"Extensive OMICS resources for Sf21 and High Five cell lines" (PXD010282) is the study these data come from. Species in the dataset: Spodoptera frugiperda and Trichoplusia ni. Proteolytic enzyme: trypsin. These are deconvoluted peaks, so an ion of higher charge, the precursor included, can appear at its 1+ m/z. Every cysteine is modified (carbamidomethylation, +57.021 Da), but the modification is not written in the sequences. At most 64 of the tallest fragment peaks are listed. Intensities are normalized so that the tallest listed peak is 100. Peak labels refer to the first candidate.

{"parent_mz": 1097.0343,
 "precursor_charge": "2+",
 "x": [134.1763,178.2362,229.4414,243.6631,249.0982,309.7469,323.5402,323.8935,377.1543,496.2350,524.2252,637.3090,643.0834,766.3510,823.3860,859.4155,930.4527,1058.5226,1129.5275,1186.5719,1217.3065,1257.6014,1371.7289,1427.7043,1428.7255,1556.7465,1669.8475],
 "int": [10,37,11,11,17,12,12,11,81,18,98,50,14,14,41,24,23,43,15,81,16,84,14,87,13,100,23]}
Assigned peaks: [(249.0982, "b2+"), (377.1543, "b3+"), (524.2252, "b4+"), (637.3090, "b5+"), (766.3510, "b6+"), (823.3860, "b7+"), (859.4155, "y7+"), (930.4527, "y8+"), (1058.5226, "y10+"), (1129.5275, "y11+"), (1186.5719, "y12+"), (1257.6014, "y13+"), (1427.7043, "y15+"), (1556.7465, "y16+"), (1669.8475, "y17+")]
Best match: [Gln->pyro-Glu]-QHQFLEGLAGAGAAPLEESER
Match confidence: near certain
Modified residues: cyclisation to pyroglutamate on the N-terminus
Formula: C95H145N27O33
Calculated monoisotopic mass: 2192.0498 Da
Backbone bonds with an ion: 12 of 20
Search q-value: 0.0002
Observed mass: 2192.054 Da